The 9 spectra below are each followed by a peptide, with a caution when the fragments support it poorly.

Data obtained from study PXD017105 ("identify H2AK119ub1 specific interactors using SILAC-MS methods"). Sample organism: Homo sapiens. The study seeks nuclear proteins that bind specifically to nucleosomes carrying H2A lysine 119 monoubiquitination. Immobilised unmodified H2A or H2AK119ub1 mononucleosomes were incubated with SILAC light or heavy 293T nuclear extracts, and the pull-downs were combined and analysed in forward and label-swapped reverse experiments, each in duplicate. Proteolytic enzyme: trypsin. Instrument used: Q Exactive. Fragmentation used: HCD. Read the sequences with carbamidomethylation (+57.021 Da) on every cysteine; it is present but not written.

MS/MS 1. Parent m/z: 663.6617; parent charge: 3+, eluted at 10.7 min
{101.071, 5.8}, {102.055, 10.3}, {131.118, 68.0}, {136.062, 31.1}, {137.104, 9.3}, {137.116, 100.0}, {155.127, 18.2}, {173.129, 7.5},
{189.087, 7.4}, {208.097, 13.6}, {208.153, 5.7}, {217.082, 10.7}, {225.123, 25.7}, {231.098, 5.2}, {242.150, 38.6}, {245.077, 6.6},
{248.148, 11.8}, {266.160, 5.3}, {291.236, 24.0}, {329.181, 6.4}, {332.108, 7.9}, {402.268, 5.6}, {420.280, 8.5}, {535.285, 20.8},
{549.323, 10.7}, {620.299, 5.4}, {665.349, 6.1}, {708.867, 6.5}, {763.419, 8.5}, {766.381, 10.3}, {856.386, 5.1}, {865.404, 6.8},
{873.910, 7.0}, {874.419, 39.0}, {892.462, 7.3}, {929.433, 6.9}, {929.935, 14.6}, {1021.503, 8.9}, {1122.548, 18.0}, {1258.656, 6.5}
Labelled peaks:
- y1, 155.127
- y2, 291.236
- y3, 420.280
- y4, 549.323
- y6, 763.419
- y7, 892.462
- y8, 1021.503
- y9, 1122.548
- y10, 1258.656
- y11 2+, 665.349
- y12 2+, 708.867
- y13 2+, 766.381
- y15 2+, 874.419
- b2, 242.150
- b3, 329.181
- y1-H2O, 137.116
- y3-H2O, 402.268
- y4-H2O 2+, 266.160
- y15-H2O 2+, 865.404
- y16-H2O 2+, 929.433
- y16-NH3 2+, 929.935
- b2-NH3, 225.123
- int SE-CO, 189.087
- int AK(+8.01), 208.153
- int SE, 217.082
- int TE, 231.098
- int ED, 245.077
- int SED, 332.108
- Q immonium, 101.071
- E immonium, 102.055
Proposed peptides:
1. LQSEDSAK(+8.01)TEEVDEEK(+8.01)K(+8.01) - 0.99

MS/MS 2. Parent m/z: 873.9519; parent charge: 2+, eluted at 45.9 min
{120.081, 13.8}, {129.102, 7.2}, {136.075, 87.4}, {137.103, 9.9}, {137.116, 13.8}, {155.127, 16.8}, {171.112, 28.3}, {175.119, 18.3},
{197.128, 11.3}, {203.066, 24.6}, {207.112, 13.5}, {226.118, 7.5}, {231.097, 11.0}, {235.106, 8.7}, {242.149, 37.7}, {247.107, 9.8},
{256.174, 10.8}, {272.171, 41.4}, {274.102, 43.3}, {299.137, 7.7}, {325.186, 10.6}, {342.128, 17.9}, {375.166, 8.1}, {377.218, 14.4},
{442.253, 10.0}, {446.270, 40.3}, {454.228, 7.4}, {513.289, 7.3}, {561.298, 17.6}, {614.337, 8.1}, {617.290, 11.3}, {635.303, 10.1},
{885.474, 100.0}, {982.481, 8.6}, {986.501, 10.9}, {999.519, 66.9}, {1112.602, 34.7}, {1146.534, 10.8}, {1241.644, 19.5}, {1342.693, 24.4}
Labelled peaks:
- y1, 175.119
- y9, 885.474
- y11, 1112.602
- y12, 1241.644
- b2, 242.149
- b5, 635.303
- b3-H2O, 375.166
- b5-H2O, 617.290
- int NLP, 325.186
- int ENLP, 454.228
Proposed peptides:
1. IQELENLPGSLAGDLR + a sodium ion in place of a proton (+21.982 Da) (site open) - 0.25
2. IQELELNPGSLAGDLR plus a sodium ion in place of a proton (+21.982 Da), site not determined - 0.15

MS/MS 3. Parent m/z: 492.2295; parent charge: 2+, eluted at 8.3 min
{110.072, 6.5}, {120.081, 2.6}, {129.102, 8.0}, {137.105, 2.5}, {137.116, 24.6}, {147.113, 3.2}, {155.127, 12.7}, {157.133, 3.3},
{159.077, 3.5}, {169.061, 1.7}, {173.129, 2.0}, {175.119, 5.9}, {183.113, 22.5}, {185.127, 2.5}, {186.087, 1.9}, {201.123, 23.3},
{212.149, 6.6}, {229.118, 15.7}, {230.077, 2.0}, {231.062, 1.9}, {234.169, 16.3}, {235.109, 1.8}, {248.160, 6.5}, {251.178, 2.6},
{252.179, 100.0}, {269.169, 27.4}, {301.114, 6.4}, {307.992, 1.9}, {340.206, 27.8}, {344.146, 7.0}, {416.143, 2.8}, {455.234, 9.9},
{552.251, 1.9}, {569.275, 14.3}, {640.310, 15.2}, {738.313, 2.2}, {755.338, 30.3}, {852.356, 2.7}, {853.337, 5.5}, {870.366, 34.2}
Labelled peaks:
- y1, 155.127
- y2, 212.149
- y3, 269.169
- y4, 340.206
- y5, 455.234
- y6, 569.275
- y7, 640.310
- y8, 755.338
- y9, 870.366
- b2, 229.118
- b3, 344.146
- y1-H2O, 137.116
- y6-NH3, 552.251
- y8-NH3, 738.313
- y9-H2O, 852.356
- y9-NH3, 853.337
- a2, 201.123
- int AN, 186.087
- int ND, 230.077
- int DD, 231.062
- int DAN, 301.114
- int DDAN, 416.143
Proposed peptides:
1. LDDANDAGGK(+8.01) - 0.99

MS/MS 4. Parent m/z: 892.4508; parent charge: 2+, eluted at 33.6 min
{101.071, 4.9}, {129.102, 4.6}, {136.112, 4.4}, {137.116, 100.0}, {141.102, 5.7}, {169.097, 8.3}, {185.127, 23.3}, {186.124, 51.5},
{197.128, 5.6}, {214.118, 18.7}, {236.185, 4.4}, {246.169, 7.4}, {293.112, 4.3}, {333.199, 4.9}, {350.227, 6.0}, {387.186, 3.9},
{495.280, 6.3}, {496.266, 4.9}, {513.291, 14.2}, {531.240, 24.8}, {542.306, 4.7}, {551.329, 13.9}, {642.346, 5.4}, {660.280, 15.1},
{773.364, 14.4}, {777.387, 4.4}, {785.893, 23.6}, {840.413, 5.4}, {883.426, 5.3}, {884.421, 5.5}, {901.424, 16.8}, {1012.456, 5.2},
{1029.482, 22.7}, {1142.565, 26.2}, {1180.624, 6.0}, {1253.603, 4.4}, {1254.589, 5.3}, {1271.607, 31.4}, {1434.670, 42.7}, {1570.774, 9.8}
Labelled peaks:
- y1, 185.127
- y3, 387.186
- y5, 531.240
- y6, 660.280
- y7, 773.364
- y8, 901.424
- y9, 1029.482
- y10, 1142.565
- y11, 1271.607
- y12, 1434.670
- y13, 1570.774
- y13 2+, 785.893
- b2, 214.118
- b3, 350.227
- b4, 513.291
- y9-NH3, 1012.456
- y11-H2O, 1253.603
- y11-NH3, 1254.589
- y13-NH3 2+, 777.387
- b3-NH3, 333.199
- b4-H2O, 495.280
- b4-NH3, 496.266
- a2, 186.124
- int VK(+8.01), 236.185
- int YE, 293.112
- int K(+8.01)YEL, 542.306
- Q immonium, 101.071
Proposed peptides:
1. NVK(+8.01)YELQQLEGSSDR(+10.01) - 0.99

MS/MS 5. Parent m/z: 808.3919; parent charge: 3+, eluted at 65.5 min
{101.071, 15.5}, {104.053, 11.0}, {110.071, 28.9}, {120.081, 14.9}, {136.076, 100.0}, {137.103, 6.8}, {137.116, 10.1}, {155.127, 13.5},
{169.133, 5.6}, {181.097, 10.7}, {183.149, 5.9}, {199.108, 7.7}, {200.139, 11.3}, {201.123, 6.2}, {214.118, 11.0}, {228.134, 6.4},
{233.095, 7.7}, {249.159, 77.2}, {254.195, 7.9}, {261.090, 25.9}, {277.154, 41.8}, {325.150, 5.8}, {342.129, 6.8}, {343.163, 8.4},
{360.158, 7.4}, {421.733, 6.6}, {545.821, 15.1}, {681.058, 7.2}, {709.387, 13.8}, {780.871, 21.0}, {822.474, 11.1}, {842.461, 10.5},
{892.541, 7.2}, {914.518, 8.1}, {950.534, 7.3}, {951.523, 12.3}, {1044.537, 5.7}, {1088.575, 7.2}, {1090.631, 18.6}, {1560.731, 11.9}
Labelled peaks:
- y1, 155.127
- y2, 254.195
- y8, 951.523
- y9, 1088.575
- y13, 1560.731
- y13 2+, 780.871
- b2, 277.154
- y1-H2O, 137.116
- a2, 249.159
- int NL-CO, 200.139
- int SL, 201.123
- int VN, 214.118
- int NL, 228.134
- int ME-CO, 233.095
- int ME, 261.090
- int EVN-H2O, 325.150
- int PDE, 342.129
- int EVN, 343.163
- int MEV, 360.158
- M immonium, 104.053
- H immonium, 110.071
- Y immonium, 136.076
Proposed peptides:
1. YLMEVNLPDEMHSLTCHVVK(+8.01) - 0.90

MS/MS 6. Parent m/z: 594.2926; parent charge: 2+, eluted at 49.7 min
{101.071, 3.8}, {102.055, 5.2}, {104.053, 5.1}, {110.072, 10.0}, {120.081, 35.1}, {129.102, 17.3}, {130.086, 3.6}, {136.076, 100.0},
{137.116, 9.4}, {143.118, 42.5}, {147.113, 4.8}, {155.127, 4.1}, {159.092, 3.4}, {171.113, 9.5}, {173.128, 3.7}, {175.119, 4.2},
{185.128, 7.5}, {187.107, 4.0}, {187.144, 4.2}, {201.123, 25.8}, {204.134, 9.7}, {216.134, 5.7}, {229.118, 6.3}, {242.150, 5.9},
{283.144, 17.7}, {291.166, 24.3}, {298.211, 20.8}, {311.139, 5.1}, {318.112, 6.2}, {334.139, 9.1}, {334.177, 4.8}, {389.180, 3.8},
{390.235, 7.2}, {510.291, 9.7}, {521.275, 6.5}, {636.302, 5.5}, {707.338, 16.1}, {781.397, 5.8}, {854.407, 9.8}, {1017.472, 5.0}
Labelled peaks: none
Proposed peptides: unidentified

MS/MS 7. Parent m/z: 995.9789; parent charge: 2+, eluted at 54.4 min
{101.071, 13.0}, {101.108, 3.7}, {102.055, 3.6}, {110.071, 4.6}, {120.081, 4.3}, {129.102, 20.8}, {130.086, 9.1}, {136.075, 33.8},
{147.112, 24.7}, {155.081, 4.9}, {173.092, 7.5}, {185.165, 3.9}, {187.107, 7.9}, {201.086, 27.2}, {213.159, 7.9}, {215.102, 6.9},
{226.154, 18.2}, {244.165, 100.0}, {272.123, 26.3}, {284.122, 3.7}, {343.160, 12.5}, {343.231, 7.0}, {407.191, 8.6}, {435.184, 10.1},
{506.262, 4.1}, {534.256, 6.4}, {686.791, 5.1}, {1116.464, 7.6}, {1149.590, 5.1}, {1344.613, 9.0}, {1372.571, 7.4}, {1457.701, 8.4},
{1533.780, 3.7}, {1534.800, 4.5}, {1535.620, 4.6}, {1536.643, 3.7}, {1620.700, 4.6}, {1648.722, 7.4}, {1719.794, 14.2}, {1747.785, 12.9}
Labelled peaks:
- y1, 147.112
- y2, 244.165
- y3, 343.231
- y11, 1344.613
- y12, 1457.701
- b2, 201.086
- b3, 272.123
- b4, 435.184
- b5, 534.256
- b10, 1116.464
- b12, 1372.571
- b13, 1535.620
- b14, 1648.722
- b15, 1747.785
- y1-H2O, 129.102
- y1-NH3, 130.086
- y2-H2O, 226.154
- a2, 173.092
- a4, 407.191
- a5, 506.262
- a15, 1719.794
- int VL-CO, 185.165
- int VL, 213.159
- Q immonium, 101.071
- K immonium, 101.108
- E immonium, 102.055
- Y immonium, 136.075
Proposed peptides:
1. AEAYVLACTDQQYLVPK + a sodium ion in place of a proton (+21.982 Da) (site open) - 0.90

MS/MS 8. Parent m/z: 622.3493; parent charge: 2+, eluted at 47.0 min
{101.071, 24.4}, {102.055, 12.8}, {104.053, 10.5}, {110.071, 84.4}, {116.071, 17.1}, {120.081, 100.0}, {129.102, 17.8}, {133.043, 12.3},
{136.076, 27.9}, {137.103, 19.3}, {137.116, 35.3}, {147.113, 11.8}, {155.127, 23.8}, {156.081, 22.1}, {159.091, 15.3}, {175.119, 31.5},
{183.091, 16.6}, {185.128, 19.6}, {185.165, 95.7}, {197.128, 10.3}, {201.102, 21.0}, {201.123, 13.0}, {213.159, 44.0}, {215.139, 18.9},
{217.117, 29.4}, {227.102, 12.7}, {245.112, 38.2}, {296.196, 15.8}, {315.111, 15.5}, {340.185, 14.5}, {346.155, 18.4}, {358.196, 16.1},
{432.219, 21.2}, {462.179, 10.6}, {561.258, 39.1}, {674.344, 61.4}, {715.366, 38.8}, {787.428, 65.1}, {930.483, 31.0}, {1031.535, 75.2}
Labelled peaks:
- y1, 175.119
- y3, 432.219
- y4, 561.258
- y5, 674.344
- y6, 787.428
- y7, 930.483
- y8, 1031.535
- b2, 213.159
- b3-H2O, 296.196
- a2, 185.165
- int LTE(+14.02)-H2O, 340.185
- int LTE(+14.02), 358.196
- Q immonium, 101.071
- E immonium, 102.055
Proposed peptides:
1. VLTE(+14.02)LLEQER - 0.90

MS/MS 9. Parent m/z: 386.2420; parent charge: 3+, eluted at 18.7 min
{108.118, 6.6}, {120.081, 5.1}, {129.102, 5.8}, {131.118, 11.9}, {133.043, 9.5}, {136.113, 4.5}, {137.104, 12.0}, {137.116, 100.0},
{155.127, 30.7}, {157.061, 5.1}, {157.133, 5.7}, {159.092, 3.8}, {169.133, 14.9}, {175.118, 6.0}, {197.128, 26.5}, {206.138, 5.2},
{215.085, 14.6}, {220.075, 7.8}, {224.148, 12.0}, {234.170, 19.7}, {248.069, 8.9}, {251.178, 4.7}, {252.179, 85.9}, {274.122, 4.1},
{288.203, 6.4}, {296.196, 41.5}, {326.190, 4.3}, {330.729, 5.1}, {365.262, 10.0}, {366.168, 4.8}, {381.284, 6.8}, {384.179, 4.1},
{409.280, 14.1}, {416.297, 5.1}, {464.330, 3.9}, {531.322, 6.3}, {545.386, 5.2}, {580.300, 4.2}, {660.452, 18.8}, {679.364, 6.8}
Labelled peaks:
- y1, 155.127
- y2, 252.179
- y3, 365.262
- y4, 464.330
- y6, 660.452
- y6 2+, 330.729
- b2, 274.122
- y1-H2O, 137.116
- y2-H2O, 234.170
- int PVV, 296.196
- int CSK(+8.01)-H2O, 366.168
- int CSK(+8.01), 384.179
- int PVVL, 409.280
- C(cam) immonium, 133.043
Proposed peptides:
1. ICSK(+8.01)PVVLPK(+8.01) - 0.99